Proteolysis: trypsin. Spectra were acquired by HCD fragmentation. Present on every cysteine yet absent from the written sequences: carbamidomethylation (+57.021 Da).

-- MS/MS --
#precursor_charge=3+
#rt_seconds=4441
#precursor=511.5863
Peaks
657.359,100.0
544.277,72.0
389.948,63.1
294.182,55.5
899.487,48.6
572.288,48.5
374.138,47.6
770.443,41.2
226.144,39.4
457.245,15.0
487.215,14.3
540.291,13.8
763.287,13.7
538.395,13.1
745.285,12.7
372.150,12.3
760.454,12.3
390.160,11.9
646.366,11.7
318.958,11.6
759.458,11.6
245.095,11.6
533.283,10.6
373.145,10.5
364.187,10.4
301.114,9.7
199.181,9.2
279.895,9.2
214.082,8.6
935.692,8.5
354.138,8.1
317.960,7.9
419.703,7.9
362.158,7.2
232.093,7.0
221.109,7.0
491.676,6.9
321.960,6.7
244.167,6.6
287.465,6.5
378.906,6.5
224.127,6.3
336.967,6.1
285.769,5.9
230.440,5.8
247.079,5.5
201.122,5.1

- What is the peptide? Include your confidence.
  SGSASPM(ox)ELLSYFK
How sure: 99%

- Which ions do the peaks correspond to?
  y5 657.359
y4 544.277
y2 294.182
y7 899.487
y9 2+ 572.288
internal-PM(ox)E 374.138
y6 770.443
y3 457.245
b6 487.215
y9-CH4SO 2+ 540.291
b8 763.287
b8-H2O 745.285
b5-H2O 372.150
b5 390.160
internal-PM(ox) 245.095
internal-LSY 364.187
b3-H2O 214.082
b3 232.093
internal-LS 201.122

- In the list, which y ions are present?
  y2, y3, y4, y5, y6, y7 and y9.

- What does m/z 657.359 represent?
  Peak m/z 657.359 -> y5: the last 5 residues (LSYFK), charge 1+.

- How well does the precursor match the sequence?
  The mass error is +9.3 ppm, as the calculated m/z is 511.5816.

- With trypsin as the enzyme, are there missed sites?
  Zero missed sites.